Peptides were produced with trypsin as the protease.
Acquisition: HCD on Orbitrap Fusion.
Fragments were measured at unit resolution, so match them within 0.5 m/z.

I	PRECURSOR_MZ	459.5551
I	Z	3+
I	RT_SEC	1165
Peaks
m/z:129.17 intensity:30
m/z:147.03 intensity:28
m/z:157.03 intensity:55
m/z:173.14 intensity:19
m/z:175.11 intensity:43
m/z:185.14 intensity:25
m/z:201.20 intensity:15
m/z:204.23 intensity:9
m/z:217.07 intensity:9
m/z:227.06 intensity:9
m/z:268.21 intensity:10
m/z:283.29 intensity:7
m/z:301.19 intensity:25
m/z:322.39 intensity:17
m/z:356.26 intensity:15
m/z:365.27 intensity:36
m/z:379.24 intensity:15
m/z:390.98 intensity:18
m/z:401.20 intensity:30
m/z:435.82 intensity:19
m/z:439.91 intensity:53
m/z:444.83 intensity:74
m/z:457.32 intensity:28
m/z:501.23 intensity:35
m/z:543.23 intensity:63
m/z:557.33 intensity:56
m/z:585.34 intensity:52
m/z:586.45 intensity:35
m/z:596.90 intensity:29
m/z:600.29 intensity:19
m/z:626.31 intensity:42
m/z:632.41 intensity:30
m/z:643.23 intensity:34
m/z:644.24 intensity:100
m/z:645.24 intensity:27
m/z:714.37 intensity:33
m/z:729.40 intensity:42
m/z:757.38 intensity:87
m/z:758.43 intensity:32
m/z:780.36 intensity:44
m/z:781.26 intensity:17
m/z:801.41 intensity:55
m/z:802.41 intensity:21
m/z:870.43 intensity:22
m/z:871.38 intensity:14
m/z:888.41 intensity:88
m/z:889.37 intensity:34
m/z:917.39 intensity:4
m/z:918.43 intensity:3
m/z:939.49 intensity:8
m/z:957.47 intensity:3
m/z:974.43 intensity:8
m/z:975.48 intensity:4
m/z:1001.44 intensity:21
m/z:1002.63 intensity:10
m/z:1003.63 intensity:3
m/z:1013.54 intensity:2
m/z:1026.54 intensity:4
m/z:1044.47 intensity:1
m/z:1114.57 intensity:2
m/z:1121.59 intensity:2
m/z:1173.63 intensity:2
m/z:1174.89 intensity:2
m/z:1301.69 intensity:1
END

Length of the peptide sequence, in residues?
Number of residues: 12.

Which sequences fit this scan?
IAAFGHHSYSMR, 0.99

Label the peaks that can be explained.
157.03: a_2 or y_1-H2O
780.36: y_6
175.11: y_1
643.23: y_5
632.41: y_11++
596.90: y_10++
185.14: b_2
390.98: y_6++
322.39: y_5++
781.26: y_6 isotope
974.43: y_8
975.48: y_8 isotope
917.39: y_7
957.47: y_8-NH3
1121.59: y_9

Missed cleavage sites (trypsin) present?
Missed sites: 0.